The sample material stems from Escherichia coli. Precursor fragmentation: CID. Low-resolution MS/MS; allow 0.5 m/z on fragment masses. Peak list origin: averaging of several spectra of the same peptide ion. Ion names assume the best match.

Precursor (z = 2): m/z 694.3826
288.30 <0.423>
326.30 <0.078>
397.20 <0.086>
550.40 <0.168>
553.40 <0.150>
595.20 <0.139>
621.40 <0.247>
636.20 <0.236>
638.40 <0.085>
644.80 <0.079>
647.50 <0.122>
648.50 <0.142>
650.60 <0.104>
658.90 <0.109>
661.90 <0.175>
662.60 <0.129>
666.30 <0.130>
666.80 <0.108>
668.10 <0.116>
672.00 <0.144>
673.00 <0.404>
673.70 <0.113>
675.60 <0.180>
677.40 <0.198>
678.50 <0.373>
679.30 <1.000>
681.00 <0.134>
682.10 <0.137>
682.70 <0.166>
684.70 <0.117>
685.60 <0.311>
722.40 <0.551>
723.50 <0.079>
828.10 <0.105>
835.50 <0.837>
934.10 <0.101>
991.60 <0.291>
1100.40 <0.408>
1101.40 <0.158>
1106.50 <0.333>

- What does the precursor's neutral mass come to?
  (m/z − 1.00728) × 2 = 1386.751 Da.

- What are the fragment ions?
  y2: 288.30
b4: 397.20
y4: 550.40
b6: 553.40
y5: 621.40
a7: 638.40
b7-H2O: 648.50
y12++: 658.90
b7: 666.30
parent-H2O++: 685.60
y6: 722.40
y6 13C: 723.50
y7: 835.50
y9: 991.60
b11: 1100.40
b11 13C: 1101.40
y10: 1106.50

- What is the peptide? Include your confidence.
  APIDGVITAFDLR
Reliability: confident, 99%
Competing matches: none

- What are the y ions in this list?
  y2, y4, y5, y6, y7, y9, y10 and y12.

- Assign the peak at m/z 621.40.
  The signal at m/z 621.40 corresponds to y5, namely the last 5 residues (AFDLR), charge 1+.

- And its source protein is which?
  Cation efflux system protein CusB (cusB, P77239), residues 212 to 224.

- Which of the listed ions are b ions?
  b4, b6, b7 and b11.